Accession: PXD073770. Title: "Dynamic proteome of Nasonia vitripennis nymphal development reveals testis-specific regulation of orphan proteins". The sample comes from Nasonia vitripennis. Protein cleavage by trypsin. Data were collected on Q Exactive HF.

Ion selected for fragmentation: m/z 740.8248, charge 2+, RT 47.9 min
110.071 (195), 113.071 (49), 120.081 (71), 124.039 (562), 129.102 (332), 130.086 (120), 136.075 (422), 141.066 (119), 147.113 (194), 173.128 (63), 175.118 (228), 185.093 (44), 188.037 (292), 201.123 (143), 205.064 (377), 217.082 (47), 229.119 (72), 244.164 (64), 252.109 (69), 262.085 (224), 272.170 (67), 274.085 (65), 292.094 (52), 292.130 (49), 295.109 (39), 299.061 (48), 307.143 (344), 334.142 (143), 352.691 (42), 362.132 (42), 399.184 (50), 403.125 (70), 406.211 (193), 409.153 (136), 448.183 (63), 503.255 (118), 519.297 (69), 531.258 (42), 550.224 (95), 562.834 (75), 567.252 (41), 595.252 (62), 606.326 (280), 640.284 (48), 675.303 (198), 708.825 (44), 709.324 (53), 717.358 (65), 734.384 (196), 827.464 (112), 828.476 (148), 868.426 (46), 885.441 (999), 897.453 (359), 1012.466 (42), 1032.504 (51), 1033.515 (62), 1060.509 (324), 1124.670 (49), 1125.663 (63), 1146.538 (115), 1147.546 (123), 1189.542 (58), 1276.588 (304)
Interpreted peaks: 136.075 = Imm-Y, 205.064 = b2, 897.453 = y7, 307.143 = y2, 129.102 = y1-H2O, 1060.509 = y8, 1276.588 = y10, 606.326 = y5, 734.384 = y6, 147.113 = y1, 406.211 = y3, 130.086 = y1-NH3, 141.066 = b2-CH4SO, 403.125 = b4-H2O, 519.297 = y4, 274.085 = b3-H2O, 717.358 = y6-NH3, 1189.542 = y9, 709.324 = precursor-CH4SO++ isotope, 292.094 = b3, 708.825 = precursor-CH4SO++
Match: GM(ox)SEYYQSLVC(cam)K
Conf.: 99%
Alternatives: none close
Elemental formula: C63H97N15O22S2; Calculated monoisotopic mass: 1479.6374 Da; Error: -1.6 ppm; Explained intensity: 43%; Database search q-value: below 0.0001
Probably co-isolated: SVM(ox)NFPIGDQAER, charge 2, m/z 740.35; its peaks: 175.118 = y1, 334.142 = b3, 448.183 = b4, 503.255 = y4, 595.252 = b5, 675.303 = y6, 885.441 = y8, 1032.504 = y9